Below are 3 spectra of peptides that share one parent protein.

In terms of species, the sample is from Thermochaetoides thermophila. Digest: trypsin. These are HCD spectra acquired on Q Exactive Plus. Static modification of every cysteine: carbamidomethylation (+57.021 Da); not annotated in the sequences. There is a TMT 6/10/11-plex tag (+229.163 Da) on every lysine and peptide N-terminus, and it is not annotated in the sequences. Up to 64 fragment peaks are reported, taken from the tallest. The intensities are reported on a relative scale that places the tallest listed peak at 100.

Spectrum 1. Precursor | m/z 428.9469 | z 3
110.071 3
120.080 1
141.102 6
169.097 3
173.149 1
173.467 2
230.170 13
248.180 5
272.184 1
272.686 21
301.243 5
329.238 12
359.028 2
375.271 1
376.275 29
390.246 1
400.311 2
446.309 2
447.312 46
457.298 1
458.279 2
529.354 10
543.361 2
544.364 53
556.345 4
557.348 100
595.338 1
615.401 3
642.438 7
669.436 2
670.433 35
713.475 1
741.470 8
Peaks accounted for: 141.102 -> internal AP-CO | 169.097 -> internal AP | 230.170 -> intact tag | 272.686 -> y3^2 | 301.243 -> a1 | 329.238 -> b1 | 376.275 -> y1 | 400.311 -> a2 | 447.312 -> y2 | 529.354 -> a3 | 544.364 -> y3 | 557.348 -> b3 | 615.401 -> y4 | 642.438 -> a4 | 670.433 -> b4 | 713.475 -> a5 | 741.470 -> b5
Peptide matches:
1. VVEIAPAK (99%)

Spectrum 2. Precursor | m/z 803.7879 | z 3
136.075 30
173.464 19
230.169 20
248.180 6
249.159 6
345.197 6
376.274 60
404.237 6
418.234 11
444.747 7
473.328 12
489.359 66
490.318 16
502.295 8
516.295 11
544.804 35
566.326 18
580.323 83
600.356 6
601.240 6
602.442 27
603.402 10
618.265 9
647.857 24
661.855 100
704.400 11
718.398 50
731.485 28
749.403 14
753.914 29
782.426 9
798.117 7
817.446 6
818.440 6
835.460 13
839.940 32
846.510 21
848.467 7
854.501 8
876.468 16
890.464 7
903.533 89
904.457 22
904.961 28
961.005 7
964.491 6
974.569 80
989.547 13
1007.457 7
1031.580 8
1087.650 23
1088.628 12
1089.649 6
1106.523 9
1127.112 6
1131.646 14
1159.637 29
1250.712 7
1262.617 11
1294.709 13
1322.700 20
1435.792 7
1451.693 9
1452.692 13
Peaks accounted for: 136.075 -> imm. Y | 230.169 -> intact tag | 376.274 -> y1 | 418.234 -> b5^2 | 489.359 -> y2 | 516.295 -> b7^2 | 544.804 -> b8^2 | 580.323 -> b9^2 | 602.442 -> y3 | 661.855 -> b10^2 | 718.398 -> b11^2 | 731.485 -> y4 | 753.914 -> b12^2 | 782.426 -> b13^2 | 798.117 -> parent-NH3^3 | 817.446 -> b5-H2O | 818.440 -> b5-NH3 | 835.460 -> b5 | 839.940 -> b14^2 | 846.510 -> y5 | 903.533 -> y6 | 904.457 -> b15^2 | 904.961 -> b15^2+i | 961.005 -> b16^2 | 974.569 -> y7 | 1031.580 -> b7 | 1087.650 -> y8 | 1131.646 -> a9 | 1159.637 -> b9 | 1250.712 -> y9 | 1294.709 -> a10 | 1322.700 -> b10 | 1435.792 -> b11
Peptide matches:
1. RGQYTPVGAYLAGDEIIK (99%)

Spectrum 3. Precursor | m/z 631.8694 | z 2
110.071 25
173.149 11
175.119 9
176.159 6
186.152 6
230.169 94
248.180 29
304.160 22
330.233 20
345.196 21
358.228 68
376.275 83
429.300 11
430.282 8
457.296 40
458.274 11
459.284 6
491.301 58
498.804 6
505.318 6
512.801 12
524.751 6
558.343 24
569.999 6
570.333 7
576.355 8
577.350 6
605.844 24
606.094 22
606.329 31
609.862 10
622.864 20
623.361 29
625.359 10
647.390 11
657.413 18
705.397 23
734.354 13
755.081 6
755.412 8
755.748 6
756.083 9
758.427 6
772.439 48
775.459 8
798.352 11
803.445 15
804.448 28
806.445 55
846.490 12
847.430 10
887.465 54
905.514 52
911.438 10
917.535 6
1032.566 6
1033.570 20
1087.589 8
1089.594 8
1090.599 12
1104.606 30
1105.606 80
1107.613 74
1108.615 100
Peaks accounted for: 230.169 -> intact tag | 330.233 -> a1 | 358.228 -> b1 | 376.275 -> y1 | 429.300 -> a2 | 457.296 -> b2 | 491.301 -> y2 | 558.343 -> b3 | 606.329 -> y3 | 622.864 -> parent-H2O^2 | 623.361 -> parent-NH3^2 | 657.413 -> b4 | 705.397 -> y4 | 755.412 -> b5-NH3 | 772.439 -> b5 | 806.445 -> y5 | 887.465 -> b6 | 905.514 -> y6
Peptide matches:
1. QVTVDDK (99%)

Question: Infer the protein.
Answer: Pyruvate carboxylase (CTHT_0073000, G0SHQ5, Chaetomium thermophilum).

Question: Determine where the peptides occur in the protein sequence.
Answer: RGQYTPVGAYLAGDEIIK (90-107), VVEIAPAK (277-284), QVTVDDK (1095-1101).

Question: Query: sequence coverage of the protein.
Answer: Coverage: 33 of 1192 residues, 3%.